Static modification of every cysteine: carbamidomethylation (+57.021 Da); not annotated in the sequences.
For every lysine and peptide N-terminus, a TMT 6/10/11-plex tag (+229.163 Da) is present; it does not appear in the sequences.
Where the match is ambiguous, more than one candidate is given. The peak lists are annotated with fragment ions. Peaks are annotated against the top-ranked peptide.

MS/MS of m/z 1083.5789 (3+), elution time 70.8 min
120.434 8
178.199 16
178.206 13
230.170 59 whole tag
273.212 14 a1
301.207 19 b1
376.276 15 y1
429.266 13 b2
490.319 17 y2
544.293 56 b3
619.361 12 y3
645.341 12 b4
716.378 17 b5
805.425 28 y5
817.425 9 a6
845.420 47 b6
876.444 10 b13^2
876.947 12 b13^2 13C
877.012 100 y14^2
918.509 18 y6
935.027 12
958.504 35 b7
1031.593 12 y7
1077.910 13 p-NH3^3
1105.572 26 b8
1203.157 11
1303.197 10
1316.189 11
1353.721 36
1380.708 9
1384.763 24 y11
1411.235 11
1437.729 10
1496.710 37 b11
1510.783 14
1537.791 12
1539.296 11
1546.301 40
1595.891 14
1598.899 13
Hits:
  AQDTAELFFEDVRLPANALLGEENK, probability 99%
Elemental formula: C139[13C]8H232N34[15N]2O46; Error: +0.6 ppm; Backbone bonds with an ion: 17 of 24; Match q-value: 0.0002; Protein match: Long-chain specific acyl-CoA dehydrogenase, mitochondrial (Acadl, P51174); Neutral mass: 3247.715 Da

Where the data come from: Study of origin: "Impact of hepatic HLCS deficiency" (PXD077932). Sample from Mus musculus. Sample conditions: run type: fraction series; material: liver; genotype: Hlcs floxed; time: 24 h fasted; tmt mix: eGFP-injected control and iCre-injected Hlcs liver knockout; fraction: 2. The protease used was trypsin. MS instrument: Orbitrap Fusion Lumos | fragmentation: HCD.